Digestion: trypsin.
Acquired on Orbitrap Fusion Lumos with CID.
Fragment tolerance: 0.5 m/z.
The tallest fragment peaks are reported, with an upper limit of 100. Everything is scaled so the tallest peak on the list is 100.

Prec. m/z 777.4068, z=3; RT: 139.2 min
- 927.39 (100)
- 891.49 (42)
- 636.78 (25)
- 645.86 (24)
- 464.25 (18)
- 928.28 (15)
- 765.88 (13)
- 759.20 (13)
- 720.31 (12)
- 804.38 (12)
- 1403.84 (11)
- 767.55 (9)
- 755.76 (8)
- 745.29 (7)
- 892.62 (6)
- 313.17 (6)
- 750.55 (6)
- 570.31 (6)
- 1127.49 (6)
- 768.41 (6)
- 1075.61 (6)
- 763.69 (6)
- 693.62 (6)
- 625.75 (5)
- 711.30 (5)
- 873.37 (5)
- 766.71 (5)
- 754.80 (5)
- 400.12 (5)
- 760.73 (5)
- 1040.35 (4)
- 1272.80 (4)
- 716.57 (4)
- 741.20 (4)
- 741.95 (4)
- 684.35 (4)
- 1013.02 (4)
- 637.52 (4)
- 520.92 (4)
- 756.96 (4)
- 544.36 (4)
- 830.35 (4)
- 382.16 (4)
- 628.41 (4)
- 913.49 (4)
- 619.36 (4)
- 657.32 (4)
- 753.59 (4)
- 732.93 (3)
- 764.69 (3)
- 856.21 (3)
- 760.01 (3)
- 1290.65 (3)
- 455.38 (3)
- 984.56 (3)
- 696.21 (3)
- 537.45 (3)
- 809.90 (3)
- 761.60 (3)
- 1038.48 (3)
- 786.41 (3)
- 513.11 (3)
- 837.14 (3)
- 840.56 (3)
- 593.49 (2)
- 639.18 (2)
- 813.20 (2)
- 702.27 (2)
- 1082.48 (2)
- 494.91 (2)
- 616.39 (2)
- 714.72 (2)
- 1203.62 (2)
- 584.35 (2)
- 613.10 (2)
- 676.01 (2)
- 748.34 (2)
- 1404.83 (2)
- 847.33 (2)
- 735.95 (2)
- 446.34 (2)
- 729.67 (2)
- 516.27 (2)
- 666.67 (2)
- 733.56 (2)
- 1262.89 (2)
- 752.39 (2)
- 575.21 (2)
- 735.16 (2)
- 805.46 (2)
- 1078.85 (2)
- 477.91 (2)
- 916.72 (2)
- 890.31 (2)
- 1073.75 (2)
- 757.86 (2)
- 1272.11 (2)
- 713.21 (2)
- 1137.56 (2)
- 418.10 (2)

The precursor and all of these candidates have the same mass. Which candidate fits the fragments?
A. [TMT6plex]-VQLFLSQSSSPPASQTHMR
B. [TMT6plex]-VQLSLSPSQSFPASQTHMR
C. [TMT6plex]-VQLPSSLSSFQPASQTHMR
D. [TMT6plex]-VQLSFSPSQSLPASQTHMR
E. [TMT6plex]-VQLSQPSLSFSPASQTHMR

D - [TMT6plex]-VQLSFSPSQSLPASQTHMR.

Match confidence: confident, 99%
Fragment ions:
y8 927.39
b6 891.49
b10-H2O++ 636.78
b10++ 645.86
y8++ 464.25
y8 iso1 928.28
y6 759.20
y13++ 720.31
b5 804.38
b11 1403.84
y14-NH3++ 755.76
b6 iso1 892.62
b3 570.31
y10 1127.49
b8 1075.61
b17++ 1013.02
y7 830.35
y11++ 628.41
b4 657.32
y6 iso1 760.01
b10 1290.65
b9 1203.62
b11 iso1 1404.83
b5 iso1 805.46